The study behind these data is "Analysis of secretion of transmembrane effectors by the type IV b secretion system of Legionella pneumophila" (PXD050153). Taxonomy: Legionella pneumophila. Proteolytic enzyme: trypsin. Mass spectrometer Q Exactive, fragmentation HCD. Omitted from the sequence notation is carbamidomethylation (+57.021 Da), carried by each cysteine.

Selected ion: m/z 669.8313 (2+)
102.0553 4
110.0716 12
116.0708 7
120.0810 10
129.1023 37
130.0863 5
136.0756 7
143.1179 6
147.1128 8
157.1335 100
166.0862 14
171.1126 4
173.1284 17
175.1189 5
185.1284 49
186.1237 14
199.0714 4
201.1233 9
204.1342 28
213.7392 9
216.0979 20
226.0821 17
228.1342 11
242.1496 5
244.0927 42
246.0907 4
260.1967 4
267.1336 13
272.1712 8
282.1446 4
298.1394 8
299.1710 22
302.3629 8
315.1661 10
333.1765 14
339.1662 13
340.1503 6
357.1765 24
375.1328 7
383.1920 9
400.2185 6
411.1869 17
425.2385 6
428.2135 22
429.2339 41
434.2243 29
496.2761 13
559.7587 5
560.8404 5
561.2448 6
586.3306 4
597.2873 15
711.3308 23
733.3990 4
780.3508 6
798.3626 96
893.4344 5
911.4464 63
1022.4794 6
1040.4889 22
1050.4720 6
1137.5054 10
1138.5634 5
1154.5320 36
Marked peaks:
157.1335 a2
798.3626 y7
911.4464 y8
185.1284 b2
244.0927 internal-NE
129.1023 y1-H2O
1154.5320 y10
434.2243 y4
204.1342 y2
357.1765 internal-LNE
711.3308 y6
428.2135 b4
299.1710 b3
1040.4889 y9
216.0979 internal-NE-CO
173.1284 internal-LS-CO
226.0821 internal-NE-H2O
411.1869 b4-NH3
597.2873 y5
186.1237 y2-H2O
333.1765 y3
339.1662 internal-LNE-H2O
228.1342 internal-LN
315.1661 y3-H2O
1137.5054 y10-NH3
201.1233 internal-LS
147.1128 y1
136.0756 Y immonium
1022.4794 y9-H2O
400.2185 a4
780.3508 y7-H2O
130.0863 y1-NH3
893.4344 y8-H2O
102.0553 E immonium
282.1446 b3-NH3
Call: ALNELSNYTEGK - 99%
Modified residues: none
Chemical formula: C57H91N15O22
Precursor mass error: +1.3 ppm
Backbone bonds with an ion: 10 of 11
Protein match: Flagella basal body P-ring formation protein FlgA (flgA, A0A131L5M0)
Organism: Legionella pneumophila
Specificity: one end was not made by the enzyme